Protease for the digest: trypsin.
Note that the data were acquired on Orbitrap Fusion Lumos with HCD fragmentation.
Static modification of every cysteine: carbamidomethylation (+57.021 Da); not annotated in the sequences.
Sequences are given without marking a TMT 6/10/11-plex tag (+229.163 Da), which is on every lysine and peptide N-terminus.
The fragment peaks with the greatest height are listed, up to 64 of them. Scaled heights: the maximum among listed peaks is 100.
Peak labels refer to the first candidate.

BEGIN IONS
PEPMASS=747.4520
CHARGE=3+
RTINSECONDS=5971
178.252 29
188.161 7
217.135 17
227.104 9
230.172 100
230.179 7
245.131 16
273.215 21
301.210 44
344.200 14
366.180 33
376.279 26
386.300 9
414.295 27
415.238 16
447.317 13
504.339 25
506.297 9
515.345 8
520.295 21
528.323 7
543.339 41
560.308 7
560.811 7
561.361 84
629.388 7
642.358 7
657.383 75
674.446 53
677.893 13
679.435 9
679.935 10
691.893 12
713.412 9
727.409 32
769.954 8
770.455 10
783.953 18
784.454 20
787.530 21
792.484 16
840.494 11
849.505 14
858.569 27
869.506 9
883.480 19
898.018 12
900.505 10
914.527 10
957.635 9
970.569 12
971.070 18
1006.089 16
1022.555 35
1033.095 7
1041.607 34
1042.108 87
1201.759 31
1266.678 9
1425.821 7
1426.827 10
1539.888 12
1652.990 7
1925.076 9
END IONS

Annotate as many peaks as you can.
y1 +K (376.279), y2 +A (447.317), y3 +G (504.339), y4 +G (561.361), y5 +I (674.446), y6 +I (787.530), y7 +A (858.569), y8 +V (957.635), y10 +PF (1201.759), y11²⁺ +R (679.435), y13²⁺ +PE (792.484), y14²⁺ +N (849.505), y16²⁺ +LE (970.569), b1 +A (301.210), b2 +L (414.295), b3 +E (543.339), b4 +N (657.383), b6 +PE (883.480), b7²⁺ +R (520.295), b9²⁺ +PF (642.358), b10²⁺ +V (691.893), b11²⁺ +A (727.409), b12²⁺ +I (783.953), b13²⁺ +I (840.494), b7-NH3 (1022.555), b8-NH3²⁺ (560.308), b9-NH3 (1266.678), a1 (273.215), a2 (386.300), a3 (515.345), a4 (629.388), PF-CO internal (217.135), PE internal (227.104), PF internal (245.131), PFV internal (344.200), PFVA internal (415.238), PFVAI internal (528.323), cleaved tag (230.172), b8-NH3²⁺ 13C (560.811), y11²⁺ 13C (679.935), b12²⁺ 13C (784.454), y16²⁺ 13C (971.070)

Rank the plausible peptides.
{"ALENPERPFVAIIGGAK": "almost certain, 99%"}

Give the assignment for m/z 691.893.
mz=691.893; ion=b10²⁺; description=the first 10 residues (ALENPERPFV), charge 2+

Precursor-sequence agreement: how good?
The error is +11.0 ppm, given a calculated m/z of 747.4438.

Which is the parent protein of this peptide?
Phosphoglycerate kinase (pgk, B8FXW2), residues 183 to 199.